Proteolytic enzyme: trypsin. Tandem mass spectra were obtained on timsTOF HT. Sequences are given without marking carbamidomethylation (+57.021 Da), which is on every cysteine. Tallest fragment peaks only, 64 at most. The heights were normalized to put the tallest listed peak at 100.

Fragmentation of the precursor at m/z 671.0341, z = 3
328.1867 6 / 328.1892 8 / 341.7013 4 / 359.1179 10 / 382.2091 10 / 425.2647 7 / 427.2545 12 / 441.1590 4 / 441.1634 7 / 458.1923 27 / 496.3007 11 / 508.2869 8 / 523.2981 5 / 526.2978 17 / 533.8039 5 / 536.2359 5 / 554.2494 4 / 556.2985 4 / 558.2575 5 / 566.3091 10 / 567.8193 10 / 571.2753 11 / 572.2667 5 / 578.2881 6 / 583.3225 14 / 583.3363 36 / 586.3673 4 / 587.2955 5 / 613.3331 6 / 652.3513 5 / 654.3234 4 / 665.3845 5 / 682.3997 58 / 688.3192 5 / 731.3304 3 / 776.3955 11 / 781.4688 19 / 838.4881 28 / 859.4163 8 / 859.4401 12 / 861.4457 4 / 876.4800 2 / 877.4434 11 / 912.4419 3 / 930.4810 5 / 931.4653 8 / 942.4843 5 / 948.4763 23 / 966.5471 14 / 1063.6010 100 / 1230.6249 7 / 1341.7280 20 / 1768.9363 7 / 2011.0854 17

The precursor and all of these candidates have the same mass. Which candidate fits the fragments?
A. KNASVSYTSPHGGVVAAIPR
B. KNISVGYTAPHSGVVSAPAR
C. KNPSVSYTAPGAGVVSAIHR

Best fit: C
The counts of b and y ions that match are 1 for A, 1 for B and 18 for C.

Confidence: very strong
Assignments: 341.70 y6^2+; 382.21 int PGAGV; 425.26 y3; 496.30 y4; 508.29 b5-H2O; 523.30 y11-H2O^2+; 526.30 b5; 566.31 y5-NH3; 567.82 y12^2+; 578.29 b12-H2O^2+; 583.34 y5; 587.30 b12^2+; 613.33 b6; 665.38 y6-NH3; 682.40 y6; 776.40 b7; 781.47 y7; 838.49 y8; 859.44 b8-H2O; 877.44 b8; 930.48 b9-H2O; 931.47 b9-NH3; 948.48 b9; 966.55 y10; 1063.60 y11; 1230.62 b13; 1768.94 y18; 2011.09 precursor